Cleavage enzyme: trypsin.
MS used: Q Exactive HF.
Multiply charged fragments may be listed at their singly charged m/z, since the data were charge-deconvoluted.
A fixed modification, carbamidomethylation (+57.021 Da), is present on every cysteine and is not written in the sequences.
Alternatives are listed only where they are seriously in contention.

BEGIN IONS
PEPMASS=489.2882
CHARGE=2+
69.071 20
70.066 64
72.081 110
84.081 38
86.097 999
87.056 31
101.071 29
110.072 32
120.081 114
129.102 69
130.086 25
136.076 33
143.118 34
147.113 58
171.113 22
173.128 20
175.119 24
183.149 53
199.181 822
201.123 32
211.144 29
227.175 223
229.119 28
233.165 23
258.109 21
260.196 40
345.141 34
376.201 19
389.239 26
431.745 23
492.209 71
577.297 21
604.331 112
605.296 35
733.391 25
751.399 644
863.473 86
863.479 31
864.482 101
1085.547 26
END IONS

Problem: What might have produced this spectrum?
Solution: IIFSQELK, 99%

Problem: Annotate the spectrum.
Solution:
ion	m/z
imm L/I	86.097
a2	199.181
y6	751.399
b2	227.175
imm F	120.081
y5	604.331
y7	864.482
int(FSQE)	492.209
y1-H2O	129.102
y1	147.113
y2	260.196
imm K-NH3	84.081
int(SQE)	345.141
imm Q	101.071
y3	389.239
y6-H2O	733.391
y1-NH3	130.086
int(QE)	258.109
y6 2+	376.201

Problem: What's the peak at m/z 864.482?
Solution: The peak at m/z 864.482 is y7: the last 7 residues (IFSQELK), charge 1+.

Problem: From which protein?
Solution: Probable transcriptional regulator SLK2 (SLK2, Q94BP0), residues 433 to 440; it is shared, with other genes numbering 1.

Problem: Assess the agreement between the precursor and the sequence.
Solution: Theory gives m/z 489.2869; the error is then +2.6 ppm.